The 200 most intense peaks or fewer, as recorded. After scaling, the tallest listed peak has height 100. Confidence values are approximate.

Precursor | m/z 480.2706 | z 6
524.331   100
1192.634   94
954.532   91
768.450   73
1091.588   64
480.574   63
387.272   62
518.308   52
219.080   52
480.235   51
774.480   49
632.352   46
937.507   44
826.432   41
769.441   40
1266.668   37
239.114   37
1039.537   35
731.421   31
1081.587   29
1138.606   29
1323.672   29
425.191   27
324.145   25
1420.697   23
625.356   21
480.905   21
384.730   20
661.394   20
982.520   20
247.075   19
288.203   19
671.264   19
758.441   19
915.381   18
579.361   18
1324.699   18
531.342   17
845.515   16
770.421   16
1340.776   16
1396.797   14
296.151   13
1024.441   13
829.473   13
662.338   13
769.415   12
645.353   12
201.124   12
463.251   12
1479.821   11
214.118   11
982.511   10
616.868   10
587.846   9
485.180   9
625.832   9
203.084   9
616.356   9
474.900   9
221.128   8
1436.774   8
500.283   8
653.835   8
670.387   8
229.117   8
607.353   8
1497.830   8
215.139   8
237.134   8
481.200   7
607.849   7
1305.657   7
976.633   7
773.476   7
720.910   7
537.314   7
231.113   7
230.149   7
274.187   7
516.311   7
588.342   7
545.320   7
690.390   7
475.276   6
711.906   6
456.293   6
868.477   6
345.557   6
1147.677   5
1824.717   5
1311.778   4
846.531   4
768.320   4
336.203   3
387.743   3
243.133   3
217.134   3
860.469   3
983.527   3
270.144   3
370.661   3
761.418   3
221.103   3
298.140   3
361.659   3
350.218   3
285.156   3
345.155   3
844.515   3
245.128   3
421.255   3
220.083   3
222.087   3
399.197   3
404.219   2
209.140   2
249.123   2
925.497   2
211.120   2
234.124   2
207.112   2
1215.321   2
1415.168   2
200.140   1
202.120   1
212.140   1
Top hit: TKLHVKPSISTFTLGQVNVH(+57.02)NPFVR - moderate, 80%; none of these - very low, 20%
Peaks accounted for: 212.140 is b2-H2O | 230.149 is b2 | 274.187 is y2 | 285.156 is internal GQV | 350.218 is internal LHV | 399.197 is internal GQVN | 421.255 is y3 | 463.251 is y7^2 | 518.308 is y4 | 579.361 is b5 | 587.846 is b11-H2O^2 | 632.352 is y5 | 653.835 is y11-NH3^2 | 661.394 is b12-H2O^2 | 662.338 is y11^2 | 670.387 is b12^2 | 711.906 is b13-H2O^2 | 720.910 is b13^2 | 768.450 is b14-H2O^2 | 769.415 is y13^2 | 826.432 is y6 | 868.477 is b23^3 | 925.497 is y7 | 1039.537 is y8 | 1138.606 is y9 | 1266.668 is y10 | 1323.672 is y11 | 1436.774 is y12

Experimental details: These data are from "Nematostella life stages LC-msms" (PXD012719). The sample analysed here came from Nematostella vectensis. Proteolytic enzyme: trypsin. The peptides were measured on Q Exactive. Peaks come from MaxQuant's processed lists, in which most multiply charged fragments are given as 1+.